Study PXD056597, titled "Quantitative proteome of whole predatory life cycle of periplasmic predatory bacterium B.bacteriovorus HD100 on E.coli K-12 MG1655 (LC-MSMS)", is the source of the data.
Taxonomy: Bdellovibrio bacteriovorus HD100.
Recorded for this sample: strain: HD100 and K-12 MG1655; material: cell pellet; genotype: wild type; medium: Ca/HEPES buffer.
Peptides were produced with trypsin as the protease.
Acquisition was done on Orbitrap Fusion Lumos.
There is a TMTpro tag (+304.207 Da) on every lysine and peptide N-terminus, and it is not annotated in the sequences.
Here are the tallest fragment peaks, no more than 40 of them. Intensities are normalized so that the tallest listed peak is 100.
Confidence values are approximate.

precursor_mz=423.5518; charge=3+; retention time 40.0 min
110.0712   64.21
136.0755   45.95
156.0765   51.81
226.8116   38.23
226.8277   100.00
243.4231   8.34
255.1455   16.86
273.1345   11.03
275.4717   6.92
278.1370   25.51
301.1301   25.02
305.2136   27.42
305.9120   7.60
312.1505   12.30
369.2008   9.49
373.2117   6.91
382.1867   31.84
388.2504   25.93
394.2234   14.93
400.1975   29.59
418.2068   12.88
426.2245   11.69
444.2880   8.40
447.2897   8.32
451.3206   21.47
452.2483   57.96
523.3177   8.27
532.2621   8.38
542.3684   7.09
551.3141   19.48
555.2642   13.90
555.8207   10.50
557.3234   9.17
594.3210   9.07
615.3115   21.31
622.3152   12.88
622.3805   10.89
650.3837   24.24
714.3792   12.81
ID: M[Oxidation]YVHYVH
Estimated probability: 0.99
PTMs: oxidation on M1
Monoisotopic mass: 1267.6344 Da
Bonds covered: 6 of 6
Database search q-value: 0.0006
From protein: SAM-dependent methyltransferase (Bd3292, Q6MI77)
Location: 428-434
Order taken from the database: none
Fragment assignments: y1 at 156.0765; y2 at 255.1455; y3 at 418.2068; y4 at 555.2642; y4^2+ at 278.1370; b1 at 452.2483; b2 at 615.3115; b3 at 714.3792; b4^2+ at 426.2245; y3-18 at 400.1975; b2-64 at 551.3141; b3-64 at 650.3837; imm H at 110.0712; imm Y at 136.0755; tag ion at 305.2136